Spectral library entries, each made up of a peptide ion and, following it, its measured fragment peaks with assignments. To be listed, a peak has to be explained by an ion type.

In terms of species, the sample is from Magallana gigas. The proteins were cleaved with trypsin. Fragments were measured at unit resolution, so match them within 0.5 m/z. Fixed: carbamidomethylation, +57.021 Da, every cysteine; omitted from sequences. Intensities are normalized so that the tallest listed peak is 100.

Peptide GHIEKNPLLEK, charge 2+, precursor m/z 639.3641
x:195.09 relInt:25.2 label:b_2 | x:276.26 relInt:15.1 label:y_2 | x:308.32 relInt:29.5 label:b_3 | x:437.27 relInt:19.2 label:b_4 | x:542.38 relInt:16.3 label:y_9++
x:565.36 relInt:16.6 label:b_5 | x:599.42 relInt:34.4 label:y_5 | x:630.54 relInt:100.0 label:precursor-H2O++ | x:679.40 relInt:12.9 label:b_6 | x:713.47 relInt:36.7 label:y_6
x:714.47 relInt:12.5 label:y_6 isotope | x:841.52 relInt:33.3 label:y_7 | x:842.48 relInt:18.4 label:y_7 isotope | x:889.47 relInt:12.1 label:b_8 | x:970.53 relInt:57.6 label:y_8
x:971.53 relInt:25.8 label:y_8 isotope | x:1002.53 relInt:30.5 label:b_9 | x:1003.56 relInt:11.6 label:b_9 isotope | x:1083.63 relInt:51.3 label:y_9 | x:1084.60 relInt:33.1 label:y_9 isotope
Estimated probability: 99%

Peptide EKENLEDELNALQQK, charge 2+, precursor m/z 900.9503
x:701.45 relInt:24.1 label:y_6 | x:814.54 relInt:19.0 label:y_7 | x:840.38 relInt:14.7 label:b_7-H2O | x:858.39 relInt:11.8 label:b_7 | x:891.79 relInt:100.0 label:precursor-H2O++
x:943.57 relInt:30.0 label:y_8 | x:944.56 relInt:10.3 label:y_8 isotope | x:1058.53 relInt:25.2 label:y_9 | x:1187.56 relInt:23.3 label:y_10 | x:1188.74 relInt:19.2 label:y_10 isotope
Estimated probability: 99%

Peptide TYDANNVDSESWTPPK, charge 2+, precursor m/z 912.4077
x:341.26 relInt:62.2 label:y_3 | x:380.21 relInt:4.9 label:b_3 | x:442.27 relInt:15.1 label:y_4 | x:628.34 relInt:5.8 label:y_5 | x:662.27 relInt:10.9 label:b_6-NH3
x:663.26 relInt:3.9 label:b_6-NH3 isotope | x:679.28 relInt:4.6 label:b_6 | x:715.34 relInt:23.9 label:y_6 | x:716.37 relInt:7.3 label:y_6 isotope | x:760.32 relInt:7.7 label:b_7-H2O
x:761.29 relInt:24.3 label:b_7-NH3 | x:762.20 relInt:4.5 label:b_7-NH3 isotope | x:778.32 relInt:19.1 label:b_7 | x:780.47 relInt:5.3 label:y_14++ | x:844.47 relInt:10.4 label:y_7
x:845.44 relInt:4.9 label:y_7 isotope | x:862.02 relInt:5.1 label:y_15++ | x:876.40 relInt:4.7 label:b_8-NH3 | x:893.33 relInt:12.0 label:b_8 | x:903.52 relInt:9.5 label:precursor-H2O++
x:931.39 relInt:19.7 label:y_8 | x:932.45 relInt:7.5 label:y_8 isotope | x:1028.43 relInt:7.1 label:y_9-H2O | x:1046.42 relInt:100.0 label:y_9 | x:1047.40 relInt:42.9 label:y_9 isotope
x:1092.45 relInt:4.0 label:b_10-NH3 | x:1109.35 relInt:5.6 label:b_10 | x:1127.61 relInt:5.2 label:y_10-H2O | x:1145.49 relInt:30.9 label:y_10 | x:1146.47 relInt:13.4 label:y_10 isotope
x:1259.55 relInt:21.0 label:y_11 | x:1260.56 relInt:11.4 label:y_11 isotope | x:1364.52 relInt:4.8 label:b_12-H2O | x:1373.54 relInt:16.5 label:y_12 | x:1374.56 relInt:12.6 label:y_12 isotope
x:1382.56 relInt:6.2 label:b_12 | x:1444.55 relInt:8.8 label:y_13 | x:1445.67 relInt:6.6 label:y_13 isotope | x:1465.50 relInt:26.4 label:b_13-H2O | x:1466.48 relInt:30.5 label:b_13-NH3
x:1467.45 relInt:12.2 label:b_13-NH3 isotope | x:1483.54 relInt:42.1 label:b_13 | x:1484.51 relInt:27.6 label:b_13 isotope | x:1559.63 relInt:9.4 label:y_14 | x:1560.64 relInt:7.2 label:y_14 isotope
Estimated probability: 99%

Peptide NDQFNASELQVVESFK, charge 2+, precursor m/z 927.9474
x:358.24 relInt:14.4 label:b_3 | x:381.25 relInt:14.5 label:y_3 | x:510.30 relInt:37.1 label:y_4 | x:609.38 relInt:50.5 label:y_5 | x:610.48 relInt:14.8 label:y_5 isotope
x:673.36 relInt:24.8 label:b_6-NH3 | x:690.36 relInt:26.9 label:b_6 | x:708.48 relInt:40.0 label:y_6 | x:813.63 relInt:22.4 label:y_14++ | x:836.54 relInt:40.5 label:y_7
x:949.53 relInt:38.9 label:y_8 | x:950.61 relInt:16.3 label:y_8 isotope | x:1019.48 relInt:15.7 label:b_9 | x:1078.56 relInt:37.9 label:y_9 | x:1079.60 relInt:18.9 label:y_9 isotope
x:1147.56 relInt:15.8 label:b_10 | x:1165.56 relInt:100.0 label:y_10 | x:1166.64 relInt:45.8 label:y_10 isotope | x:1229.54 relInt:18.7 label:b_11-NH3 | x:1236.68 relInt:41.1 label:y_11
x:1237.69 relInt:14.2 label:y_11 isotope | x:1246.61 relInt:27.6 label:b_11 | x:1345.67 relInt:22.3 label:b_12 | x:1350.70 relInt:44.7 label:y_12 | x:1351.72 relInt:19.1 label:y_12 isotope
x:1497.77 relInt:22.9 label:y_13 | x:1498.83 relInt:14.4 label:y_13 isotope
Estimated probability: 99%

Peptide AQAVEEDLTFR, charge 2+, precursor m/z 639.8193
x:200.13 relInt:13.2 label:b_2 | x:271.20 relInt:28.1 label:b_3 | x:322.27 relInt:9.7 label:y_2 | x:342.16 relInt:13.2 label:a_4 | x:370.30 relInt:18.3 label:b_4
x:423.29 relInt:24.0 label:y_3 | x:499.29 relInt:10.2 label:b_5 | x:536.35 relInt:13.7 label:y_4 | x:540.30 relInt:9.4 label:y_9++ | x:628.33 relInt:26.5 label:b_6
x:631.13 relInt:84.1 label:precursor-H2O++ | x:651.38 relInt:16.1 label:y_5 | x:780.44 relInt:33.9 label:y_6 | x:781.38 relInt:16.8 label:y_6 isotope | x:856.51 relInt:12.2 label:b_8
x:909.46 relInt:100.0 label:y_7 | x:910.42 relInt:35.3 label:y_7 isotope | x:1008.49 relInt:47.6 label:y_8 | x:1009.58 relInt:19.2 label:y_8 isotope | x:1079.50 relInt:76.4 label:y_9
x:1080.55 relInt:36.0 label:y_9 isotope
Estimated probability: 99%